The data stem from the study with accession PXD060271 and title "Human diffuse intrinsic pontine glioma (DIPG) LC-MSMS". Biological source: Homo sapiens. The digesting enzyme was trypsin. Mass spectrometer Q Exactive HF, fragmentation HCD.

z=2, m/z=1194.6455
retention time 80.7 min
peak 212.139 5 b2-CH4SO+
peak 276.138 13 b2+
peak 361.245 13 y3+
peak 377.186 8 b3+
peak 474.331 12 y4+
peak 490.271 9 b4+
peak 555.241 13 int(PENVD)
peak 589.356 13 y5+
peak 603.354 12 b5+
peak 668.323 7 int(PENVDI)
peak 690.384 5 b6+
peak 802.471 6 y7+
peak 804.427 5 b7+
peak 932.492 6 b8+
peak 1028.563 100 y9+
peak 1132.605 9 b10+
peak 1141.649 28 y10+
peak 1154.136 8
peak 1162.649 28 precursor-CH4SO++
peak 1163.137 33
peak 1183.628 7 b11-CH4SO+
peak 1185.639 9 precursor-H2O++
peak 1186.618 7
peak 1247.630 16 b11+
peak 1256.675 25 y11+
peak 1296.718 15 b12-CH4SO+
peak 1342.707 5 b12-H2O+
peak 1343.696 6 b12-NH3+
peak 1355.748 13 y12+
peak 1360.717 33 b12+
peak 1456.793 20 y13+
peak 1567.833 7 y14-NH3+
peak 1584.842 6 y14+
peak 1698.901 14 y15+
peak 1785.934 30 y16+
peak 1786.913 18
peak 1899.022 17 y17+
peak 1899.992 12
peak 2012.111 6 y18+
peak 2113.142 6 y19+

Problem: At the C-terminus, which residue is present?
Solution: K (lysine).

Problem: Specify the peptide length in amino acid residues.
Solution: 21 amino acid residues.

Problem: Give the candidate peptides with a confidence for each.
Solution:
#1 M[+15.9949]KTILSNQTVDIPENVDITLK: 99%

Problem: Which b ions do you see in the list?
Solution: b2, b3, b4, b5, b6, b7, b8, b10, b11 and b12.